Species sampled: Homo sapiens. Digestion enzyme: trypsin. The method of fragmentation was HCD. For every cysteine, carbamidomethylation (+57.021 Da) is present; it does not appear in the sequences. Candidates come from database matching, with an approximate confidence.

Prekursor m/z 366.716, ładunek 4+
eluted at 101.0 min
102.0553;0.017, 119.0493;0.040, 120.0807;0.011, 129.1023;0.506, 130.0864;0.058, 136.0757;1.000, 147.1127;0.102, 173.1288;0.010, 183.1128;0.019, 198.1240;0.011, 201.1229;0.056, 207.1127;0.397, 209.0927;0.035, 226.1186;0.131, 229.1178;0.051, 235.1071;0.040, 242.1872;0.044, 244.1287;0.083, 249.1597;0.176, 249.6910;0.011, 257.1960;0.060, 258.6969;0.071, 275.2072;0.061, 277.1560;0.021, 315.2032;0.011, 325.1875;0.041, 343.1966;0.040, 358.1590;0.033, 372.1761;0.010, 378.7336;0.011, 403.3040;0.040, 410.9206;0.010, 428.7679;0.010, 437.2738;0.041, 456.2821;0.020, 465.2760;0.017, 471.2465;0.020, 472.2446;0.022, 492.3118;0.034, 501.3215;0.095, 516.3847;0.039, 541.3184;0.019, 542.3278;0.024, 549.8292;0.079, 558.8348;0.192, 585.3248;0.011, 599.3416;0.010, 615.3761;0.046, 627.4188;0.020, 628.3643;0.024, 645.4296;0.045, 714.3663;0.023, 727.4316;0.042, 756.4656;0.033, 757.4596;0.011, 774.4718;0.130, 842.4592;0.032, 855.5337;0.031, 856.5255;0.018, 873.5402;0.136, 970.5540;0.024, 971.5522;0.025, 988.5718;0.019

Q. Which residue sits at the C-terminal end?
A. Lysine, i.e. K.

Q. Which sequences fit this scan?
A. AYIN(deam)KVEELKKK (secure, 99%)

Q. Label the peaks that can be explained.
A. imm(E) at 102.0553, y1-H2O at 129.1023, y1-NH3 at 130.0864, imm(Y) at 136.0757, y1 at 147.1127, internal-IN(deam)-CO at 201.1229, a2 at 207.1127, internal-IN(deam) at 229.1178, b2 at 235.1071, internal-LK at 242.1872, internal-N(deam)K at 244.1287, internal-YI-CO at 249.1597, y2-H2O at 257.1960, y4^2 at 258.6969, y2 at 275.2072, internal-YI at 277.1560, internal-N(deam)KV at 343.1966, internal-VEE at 358.1590, internal-EEL at 372.1761, y6-H2O^2 at 378.7336, y3 at 403.3040, y7^2 at 437.2738, internal-IN(deam)KV at 456.2821, internal-VEEL at 471.2465, y8-H2O^2 at 492.3118, y8^2 at 501.3215, y4 at 516.3847, y9-H2O^2 at 549.8292, y9^2 at 558.8348, y10^2 at 615.3761, y5-H2O at 627.4188, y5 at 645.4296, y6-H2O at 756.4656, y6 at 774.4718, y7-H2O at 855.5337, y7 at 873.5402

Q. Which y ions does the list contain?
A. y1, y2, y3, y4, y5, y6, y7, y8, y9 and y10.

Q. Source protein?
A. Acyl-CoA-binding protein (DBI, P07108), residues 73 to 84.

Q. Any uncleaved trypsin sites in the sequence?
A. 3 altogether: after K5, K10 and K11.